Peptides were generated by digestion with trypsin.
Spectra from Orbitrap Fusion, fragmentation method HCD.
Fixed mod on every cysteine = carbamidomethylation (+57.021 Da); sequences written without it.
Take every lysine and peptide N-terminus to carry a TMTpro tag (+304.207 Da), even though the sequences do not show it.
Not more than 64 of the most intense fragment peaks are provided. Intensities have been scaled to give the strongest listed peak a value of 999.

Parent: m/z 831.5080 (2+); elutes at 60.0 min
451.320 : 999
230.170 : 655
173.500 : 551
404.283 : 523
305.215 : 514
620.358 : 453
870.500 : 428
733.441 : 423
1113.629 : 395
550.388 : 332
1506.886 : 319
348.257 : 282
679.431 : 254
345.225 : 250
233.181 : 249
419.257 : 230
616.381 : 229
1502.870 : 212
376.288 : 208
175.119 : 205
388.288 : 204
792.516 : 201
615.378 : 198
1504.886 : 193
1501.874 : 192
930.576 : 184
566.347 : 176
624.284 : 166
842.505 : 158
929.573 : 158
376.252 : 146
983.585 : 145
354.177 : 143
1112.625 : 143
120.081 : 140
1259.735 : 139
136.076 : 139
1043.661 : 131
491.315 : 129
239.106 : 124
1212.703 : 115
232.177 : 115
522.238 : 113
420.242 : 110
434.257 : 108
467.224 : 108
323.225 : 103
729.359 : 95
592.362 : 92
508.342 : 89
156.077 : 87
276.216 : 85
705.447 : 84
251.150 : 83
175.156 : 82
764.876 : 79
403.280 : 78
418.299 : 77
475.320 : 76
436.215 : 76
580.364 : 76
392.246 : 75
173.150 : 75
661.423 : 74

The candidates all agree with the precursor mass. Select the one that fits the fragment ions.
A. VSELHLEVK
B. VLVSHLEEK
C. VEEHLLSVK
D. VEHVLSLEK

A: VSELHLEVK. Ion types: b and y; matched: 12 for A, 3 for B, 4 for C and 3 for D.

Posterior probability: 99%
Fragment assignments: whole tag = 305.22 | a(1) = 376.29 | b(1) = 404.28 | y(1) = 451.32 | int(SELH) = 467.22 | b(2) = 491.32 | y(2) = 550.39 | a(3) = 592.36 | b(3) = 620.36 | y(3)-H2O = 661.42 | y(3) = 679.43 | a(4) = 705.45 | b(4) = 733.44 | y(4) = 792.52 | a(5) = 842.51 | b(5) = 870.50 | y(5) = 929.57 | y(5) isotope = 930.58 | b(6) = 983.59 | b(7) = 1112.63